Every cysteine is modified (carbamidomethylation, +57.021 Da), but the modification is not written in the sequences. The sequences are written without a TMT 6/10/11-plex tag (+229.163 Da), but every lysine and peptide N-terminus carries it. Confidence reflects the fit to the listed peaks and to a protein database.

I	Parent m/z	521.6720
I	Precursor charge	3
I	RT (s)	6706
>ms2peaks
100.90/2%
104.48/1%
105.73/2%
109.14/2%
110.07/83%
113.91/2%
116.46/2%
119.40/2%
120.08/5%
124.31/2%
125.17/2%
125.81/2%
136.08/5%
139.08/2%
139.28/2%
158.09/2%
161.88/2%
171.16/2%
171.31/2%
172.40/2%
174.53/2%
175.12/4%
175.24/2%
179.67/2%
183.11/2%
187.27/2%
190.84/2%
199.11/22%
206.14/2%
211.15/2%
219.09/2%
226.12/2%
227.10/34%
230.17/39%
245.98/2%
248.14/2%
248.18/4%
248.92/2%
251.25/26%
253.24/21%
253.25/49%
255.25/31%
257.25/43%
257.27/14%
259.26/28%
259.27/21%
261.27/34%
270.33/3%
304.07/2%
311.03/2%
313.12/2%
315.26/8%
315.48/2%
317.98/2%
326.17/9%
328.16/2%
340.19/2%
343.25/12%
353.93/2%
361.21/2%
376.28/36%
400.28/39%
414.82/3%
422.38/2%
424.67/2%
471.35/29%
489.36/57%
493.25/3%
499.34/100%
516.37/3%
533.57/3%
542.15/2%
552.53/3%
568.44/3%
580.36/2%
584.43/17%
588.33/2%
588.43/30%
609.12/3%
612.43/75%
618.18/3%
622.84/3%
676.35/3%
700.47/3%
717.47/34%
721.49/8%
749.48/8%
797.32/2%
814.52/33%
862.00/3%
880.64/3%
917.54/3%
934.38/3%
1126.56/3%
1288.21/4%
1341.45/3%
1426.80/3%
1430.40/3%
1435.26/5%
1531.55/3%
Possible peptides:
* IGVLHPEVLK (0.99)
Elemental formula: C68[13C]8H129N15[15N]2O17
Theoretical neutral mass: 1561.9961 Da
Precursor error: -1.3 ppm
Share of listed intensity explained: 61%
Bonds covered: 9 of 9
From protein: Phenylalanyl-tRNA synthetase beta chain (MGAL_10B012203, A0A8B6DZJ3)
Residues: 281-290
Neutral mass: 1561.994 Da
Residues whose order the peaks leave open: none
Annotation:
immonium H: 110.07
internal PE-CO: 199.11
internal PE: 227.10
tag ion: 230.17
a1: 315.26
internal PEV: 326.17
b1: 343.25
y1: 376.28
b2: 400.28
a3: 471.35
y2: 489.36
b3: 499.34
a4: 584.43
y3: 588.43
b4: 612.43
y4: 717.47
a5: 721.49
b5: 749.48
y5: 814.52

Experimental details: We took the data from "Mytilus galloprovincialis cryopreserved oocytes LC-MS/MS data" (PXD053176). Taxonomy: Mytilus galloprovincialis. Sample conditions: material: oocytes; multiplexed conditions: seawater control, DMSO 1.5 M, ethylene glycol 1.5 M, each cryoprotectant with flash freezing or monitored slow freezing; fraction: 6. The protein sample was treated with trypsin for digestion. Which instrument? LTQ Orbitrap Elite.